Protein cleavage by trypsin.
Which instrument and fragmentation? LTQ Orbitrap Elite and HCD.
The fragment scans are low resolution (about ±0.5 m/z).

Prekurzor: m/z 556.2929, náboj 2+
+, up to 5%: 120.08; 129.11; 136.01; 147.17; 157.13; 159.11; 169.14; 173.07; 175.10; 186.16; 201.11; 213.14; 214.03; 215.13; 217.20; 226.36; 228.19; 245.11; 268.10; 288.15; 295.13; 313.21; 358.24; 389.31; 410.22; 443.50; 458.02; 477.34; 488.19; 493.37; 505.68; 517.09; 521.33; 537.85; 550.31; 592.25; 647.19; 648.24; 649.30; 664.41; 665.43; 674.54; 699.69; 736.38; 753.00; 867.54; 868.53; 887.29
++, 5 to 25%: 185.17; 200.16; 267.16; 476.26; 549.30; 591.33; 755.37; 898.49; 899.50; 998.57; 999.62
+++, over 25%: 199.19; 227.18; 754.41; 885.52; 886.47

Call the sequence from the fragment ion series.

Charge 2+ and m/z 556.2929 put the neutral mass of the precursor at 1110.571 Da.

In the y series, reading runs from the C-terminus and begins at water plus a proton (19.018):
y1 175.10: +156.08 = R
y? 476.26: +301.16 = maybe D + W; order not shown
y? 591.33: +115.07 = D
y? 754.41: +163.08 = Y
y? 885.52: +131.11 = M
y? 998.57: +113.05 = L/I
What is left from the last y ion to MH+: 113.01 = L/I

The b series goes from the N-terminus, and its starting value is a proton (1.007):
b2 227.18: +226.17 = maybe E + P, or L/I + L/I; order not shown
b3 358.24: +131.06 = M

Sequence with mass gaps: LLMYD<301.16>R. L = Leu or Ile.

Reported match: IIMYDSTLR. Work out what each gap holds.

- STL: calculated 301.164, observed 301.16
The peptide's calculated mass is 1110.574 Da.

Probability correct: 99%
Fragment annotation:
136.01  imm Y
175.10  y1
199.19  a2
227.18  b2
358.24  b3
476.26  y4
477.34  y4+i
591.33  y5
592.25  y5+i
754.41  y6
755.37  y6+i
885.52  y7
886.47  y7+i
998.57  y8
999.62  y8+i